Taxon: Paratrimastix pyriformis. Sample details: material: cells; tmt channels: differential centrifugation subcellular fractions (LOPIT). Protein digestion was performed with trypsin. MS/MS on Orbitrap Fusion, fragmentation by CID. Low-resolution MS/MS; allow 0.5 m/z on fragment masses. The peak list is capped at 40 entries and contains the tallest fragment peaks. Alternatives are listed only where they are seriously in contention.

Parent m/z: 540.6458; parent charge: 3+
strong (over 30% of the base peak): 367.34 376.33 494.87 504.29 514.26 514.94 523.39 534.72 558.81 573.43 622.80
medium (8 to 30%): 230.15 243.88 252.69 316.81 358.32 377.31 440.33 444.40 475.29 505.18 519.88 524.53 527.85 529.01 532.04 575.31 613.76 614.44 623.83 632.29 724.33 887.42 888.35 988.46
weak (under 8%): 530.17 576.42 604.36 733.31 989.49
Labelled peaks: 252.69 is y2++, 316.81 is y4++, 358.32 is y5-H2O++ or y1-H2O+, 367.34 is y5++, 376.33 is y1+, 444.40 is b5++, 475.29 is y7-H2O++, 494.87 is b6++, 504.29 is y2+, 505.18 is y2+ 13C, 514.26 is b7-H2O++, 523.39 is b7++, 534.72 is p-H2O+++, 558.81 is b8++, 575.31 is y3+, 622.80 is b9++ or y9++, 632.29 is y4+, 724.33 is b4+, 733.31 is y5+, 887.42 is b5+, 888.35 is b5+ 13C, 988.46 is b6+, 989.49 is b6+ 13C
Proposed peptides:
* (tmt)-FLYAYTGAQK(tmt) (almost certain)
Mods: a TMT 6/10/11-plex tag on the N-terminus and a TMT 6/10/11-plex tag on K10
Mass error: +1.9 ppm
Bonds covered: 6 of 9
Protein: 60S ribosomal protein L4-B (PAPYR_3199, A0ABQ8UQ40)
Protein's organism: Paratrimastix pyriformis
Residues the ladder does not order: F1-A4